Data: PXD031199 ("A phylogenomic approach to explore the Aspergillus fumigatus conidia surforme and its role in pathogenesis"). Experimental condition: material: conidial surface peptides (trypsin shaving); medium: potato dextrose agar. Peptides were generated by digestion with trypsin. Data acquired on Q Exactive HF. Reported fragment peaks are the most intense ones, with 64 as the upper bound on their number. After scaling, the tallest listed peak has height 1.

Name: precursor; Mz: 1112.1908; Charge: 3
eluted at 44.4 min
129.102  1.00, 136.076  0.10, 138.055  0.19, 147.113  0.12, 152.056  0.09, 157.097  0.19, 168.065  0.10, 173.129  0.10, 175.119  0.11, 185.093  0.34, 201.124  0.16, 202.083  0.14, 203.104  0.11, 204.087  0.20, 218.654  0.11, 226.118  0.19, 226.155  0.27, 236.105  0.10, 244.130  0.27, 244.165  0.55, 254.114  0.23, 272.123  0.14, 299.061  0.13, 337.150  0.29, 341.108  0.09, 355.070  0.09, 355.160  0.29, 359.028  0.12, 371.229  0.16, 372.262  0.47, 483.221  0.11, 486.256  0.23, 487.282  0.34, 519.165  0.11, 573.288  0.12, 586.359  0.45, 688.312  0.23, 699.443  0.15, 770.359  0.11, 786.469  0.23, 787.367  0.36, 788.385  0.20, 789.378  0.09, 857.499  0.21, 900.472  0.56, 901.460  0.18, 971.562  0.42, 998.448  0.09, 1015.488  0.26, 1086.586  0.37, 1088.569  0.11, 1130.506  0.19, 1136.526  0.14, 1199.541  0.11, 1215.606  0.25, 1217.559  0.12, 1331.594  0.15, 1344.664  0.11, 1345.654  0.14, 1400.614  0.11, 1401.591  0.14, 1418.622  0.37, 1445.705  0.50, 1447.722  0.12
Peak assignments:
* 147.113 = y1 +K
* 244.165 = y2 +P
* 372.262 = y3 +K
* 487.282 = y4 +D
* 586.359 = y5 +V
* 699.443 = y6 +I
* 786.469 = y7 +S
* 857.499 = y8 +A
* 971.562 = y9 +N
* 1086.586 = y10 +N(+0.98)
* 1215.606 = y11 +E
* 1344.664 = y12 +E
* 1445.705 = y13 +T
* 371.229 = b3 +KLE
* 486.256 = b4 +D
* 573.288 = b5 +S
* 688.312 = b6 +D
* 787.367 = b7 +V
* 900.472 = b8 +I
* 1015.488 = b9 +D
* 1130.506 = b10 +D
* 1217.559 = b11 +S
* 1331.594 = b12 +N
* 1418.622 = b13 +S
* 129.102 = y1-H2O
* 226.155 = y2-H2O
* 901.460 = y17-H2O^2
* 770.359 = b7-NH3
* 998.448 = b9-NH3
* 1199.541 = b11-H2O
* 1400.614 = b13-H2O
* 1401.591 = b13-NH3
* 157.097 = internal SP-CO
* 173.129 = internal TV-CO
* 185.093 = internal SP
* 201.124 = internal TV
* 202.083 = internal SN
* 244.130 = internal DK
* 254.114 = internal SPS-H2O
* 272.123 = internal SPS
Best match: KLEDSDVIDDSNSPSSTVTEEN(+0.98)NASIVDKPK (prob. 0.80); or KLEDSDVIDDSNSPSSTVTEENN(+0.98)ASIVDKPK (prob. 0.15)
Localization is not certain.